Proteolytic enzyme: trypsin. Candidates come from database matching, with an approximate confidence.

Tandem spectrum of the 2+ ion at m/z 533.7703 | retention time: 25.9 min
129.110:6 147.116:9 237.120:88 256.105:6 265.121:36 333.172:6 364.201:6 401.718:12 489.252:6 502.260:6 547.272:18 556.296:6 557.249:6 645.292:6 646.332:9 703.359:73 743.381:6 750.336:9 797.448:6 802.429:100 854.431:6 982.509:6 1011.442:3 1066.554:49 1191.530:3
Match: TYVGVVDGEK
Conf.: 99%
Other possibilities: n/a
Modifications: none | Mass error: -7.7 ppm | Share of listed intensity explained: 71% | Backbone bonds with an ion: 5 of 9 | Precursor neutral mass: 1065.526 Da
Fragment annotation:
333.172 → y3+
547.272 → y5+
646.332 → y6+
703.359 → y7+
802.429 → y8+
401.718 → y8++
265.121 → b2+
502.260 → b5-H2O+
237.120 → a2+